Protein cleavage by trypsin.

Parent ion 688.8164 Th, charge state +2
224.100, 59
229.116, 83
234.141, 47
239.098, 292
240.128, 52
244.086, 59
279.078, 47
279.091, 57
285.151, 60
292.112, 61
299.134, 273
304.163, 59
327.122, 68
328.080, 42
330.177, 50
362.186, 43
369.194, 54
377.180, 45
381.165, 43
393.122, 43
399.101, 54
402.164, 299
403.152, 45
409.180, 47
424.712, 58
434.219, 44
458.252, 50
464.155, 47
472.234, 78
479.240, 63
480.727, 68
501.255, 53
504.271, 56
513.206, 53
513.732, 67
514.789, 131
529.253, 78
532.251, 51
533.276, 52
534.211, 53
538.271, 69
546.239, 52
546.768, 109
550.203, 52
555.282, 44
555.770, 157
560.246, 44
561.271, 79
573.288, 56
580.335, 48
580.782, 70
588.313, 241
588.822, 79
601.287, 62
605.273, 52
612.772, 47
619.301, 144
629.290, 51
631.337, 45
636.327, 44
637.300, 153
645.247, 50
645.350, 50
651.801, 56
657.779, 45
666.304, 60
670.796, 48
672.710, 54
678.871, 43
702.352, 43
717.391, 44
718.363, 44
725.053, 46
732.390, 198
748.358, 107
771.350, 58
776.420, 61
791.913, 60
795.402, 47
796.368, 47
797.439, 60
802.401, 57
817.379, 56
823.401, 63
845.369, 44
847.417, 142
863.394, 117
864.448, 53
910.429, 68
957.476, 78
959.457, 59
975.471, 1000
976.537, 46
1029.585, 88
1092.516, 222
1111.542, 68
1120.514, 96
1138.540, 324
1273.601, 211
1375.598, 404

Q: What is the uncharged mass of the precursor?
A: Evaluating 2 × (m/z − 1.00728) gives 1375.618 Da.

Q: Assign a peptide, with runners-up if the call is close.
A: IDDKFLDQYYG (firm)

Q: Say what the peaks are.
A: 239.098 y2; 402.164 y3; 645.247 y5; 229.116 b2; 472.234 b4; 619.301 b5; 732.390 b6; 847.417 b7; 975.471 b8; 1138.540 b9; 513.206 y4-NH3; 601.287 b5-H2O; 957.476 b8-H2O; 479.240 b8-H2O++; 1120.514 b9-H2O; 561.271 b9-NH3++

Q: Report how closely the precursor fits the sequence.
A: Since the calculated m/z is 688.8221, the error works out to -8.2 ppm.

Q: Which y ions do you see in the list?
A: y2, y3 and y5.

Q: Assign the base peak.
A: At m/z 975.471: b8, corresponding to the first 8 residues (IDDKFLDQ), charge 1+.